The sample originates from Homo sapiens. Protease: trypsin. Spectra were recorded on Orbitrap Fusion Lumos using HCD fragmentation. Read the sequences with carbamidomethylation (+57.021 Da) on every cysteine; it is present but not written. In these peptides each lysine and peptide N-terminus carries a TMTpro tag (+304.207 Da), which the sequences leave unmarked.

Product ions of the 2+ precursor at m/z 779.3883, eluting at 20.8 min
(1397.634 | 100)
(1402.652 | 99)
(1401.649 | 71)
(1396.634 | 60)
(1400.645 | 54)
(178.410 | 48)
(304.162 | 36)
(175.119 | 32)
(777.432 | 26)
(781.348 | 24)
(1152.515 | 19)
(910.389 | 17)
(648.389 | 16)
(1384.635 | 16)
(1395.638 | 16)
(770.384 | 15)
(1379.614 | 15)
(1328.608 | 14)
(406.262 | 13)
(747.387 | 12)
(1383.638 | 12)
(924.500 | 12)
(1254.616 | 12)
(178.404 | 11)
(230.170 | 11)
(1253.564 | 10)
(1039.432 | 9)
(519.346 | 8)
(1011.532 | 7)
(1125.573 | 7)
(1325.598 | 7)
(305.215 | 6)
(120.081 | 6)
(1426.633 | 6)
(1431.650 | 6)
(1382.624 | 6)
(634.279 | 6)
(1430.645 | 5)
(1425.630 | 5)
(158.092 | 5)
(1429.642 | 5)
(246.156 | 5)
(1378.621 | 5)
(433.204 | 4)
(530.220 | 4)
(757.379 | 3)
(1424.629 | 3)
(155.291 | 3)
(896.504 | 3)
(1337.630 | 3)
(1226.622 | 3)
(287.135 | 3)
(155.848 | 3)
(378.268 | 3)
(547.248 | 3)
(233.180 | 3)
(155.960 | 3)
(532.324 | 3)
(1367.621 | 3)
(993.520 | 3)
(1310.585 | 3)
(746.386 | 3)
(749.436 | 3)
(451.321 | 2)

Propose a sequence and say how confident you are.
TLEEFSNEER
Confidence: 99%

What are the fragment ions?
120.08 → imm F
158.09 → y1-NH3
175.12 → y1
287.14 → y2-NH3
304.16 → y2
305.22 → whole tag
378.27 → a1
406.26 → b1
433.20 → y3
519.35 → b2
530.22 → y4-NH3
547.25 → y4
634.28 → y5
648.39 → b3
749.44 → a4
770.38 → prec-H2O++
777.43 → b4
781.35 → y6
896.50 → a5
910.39 → y7
924.50 → b5
993.52 → b6-H2O
1011.53 → b6
1039.43 → y8
1125.57 → b7
1152.52 → y9
1226.62 → a8
1254.62 → b8

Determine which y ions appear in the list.
y1, y2, y3, y4, y5, y6, y7, y8 and y9.